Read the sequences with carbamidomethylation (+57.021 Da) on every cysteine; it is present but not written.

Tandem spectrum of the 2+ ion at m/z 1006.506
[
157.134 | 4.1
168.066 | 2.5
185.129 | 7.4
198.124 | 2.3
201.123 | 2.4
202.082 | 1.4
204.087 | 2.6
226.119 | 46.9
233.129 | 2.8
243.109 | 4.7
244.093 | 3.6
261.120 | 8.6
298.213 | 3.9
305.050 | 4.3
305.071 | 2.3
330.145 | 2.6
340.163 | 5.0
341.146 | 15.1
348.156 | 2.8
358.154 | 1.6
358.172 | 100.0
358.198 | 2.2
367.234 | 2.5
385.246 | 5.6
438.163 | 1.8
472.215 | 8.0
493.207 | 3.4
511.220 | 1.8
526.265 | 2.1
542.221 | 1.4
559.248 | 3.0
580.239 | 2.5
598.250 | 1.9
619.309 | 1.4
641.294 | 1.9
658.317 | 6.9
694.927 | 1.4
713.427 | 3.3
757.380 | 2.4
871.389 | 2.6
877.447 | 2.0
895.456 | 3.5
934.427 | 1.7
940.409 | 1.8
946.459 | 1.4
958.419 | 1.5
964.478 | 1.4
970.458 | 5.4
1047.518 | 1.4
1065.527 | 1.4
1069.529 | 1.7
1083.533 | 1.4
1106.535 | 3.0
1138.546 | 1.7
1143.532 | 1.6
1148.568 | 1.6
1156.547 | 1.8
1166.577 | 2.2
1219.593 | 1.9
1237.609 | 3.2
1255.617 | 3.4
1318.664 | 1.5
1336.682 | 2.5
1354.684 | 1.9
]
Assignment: ALLSPYSYSTTAVVSNPQN
Reliability: confident, 99%
Mods: none
Calculated monoisotopic mass: 2010.9898 Da
Bond coverage: 11 of 18
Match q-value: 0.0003
Organism: Mus musculus
Precursor neutral mass: 2010.997 Da
Termini: one end was not made by the enzyme
Peak identities:
a2 157.134
b2 185.129
internal-PQ-CO 198.124
internal-LS 201.123
internal-SN 202.082
internal-PQ 226.119
y2-H2O 243.109
y2-NH3 244.093
y2 261.120
b3 298.213
internal-SPY-H2O 330.145
y3-H2O 340.163
y3-NH3 341.146
internal-SPY 348.156
y3 358.172
b4-H2O 367.234
b4 385.246
y4 472.215
internal-PYSY 511.220
y5-NH3 542.221
y5 559.248
internal-PYSYS 598.250
y6-NH3 641.294
y6 658.317
y7 757.380
b8-H2O 877.447
b8 895.456
b9-H2O 964.478
b10-H2O 1065.527
b10 1083.533
b11-H2O 1166.577
b12-H2O 1237.609
b12 1255.617
b13-H2O 1336.682
b13 1354.684

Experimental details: This one is from Mus musculus. 5 µL CSF digested with LysC/trypsin in ammonium bicarbonate with deoxycholate, reduced and alkylated, STAGE-tip C18 desalting; EASY-nLC 1000, 120 min gradient, Q Exactive HF, DDA and DIA; label-free quantification. Recorded for this sample: material: cerebrospinal fluid. Proteins were digested with trypsin. Instrument and fragmentation method: Q Exactive HF, HCD.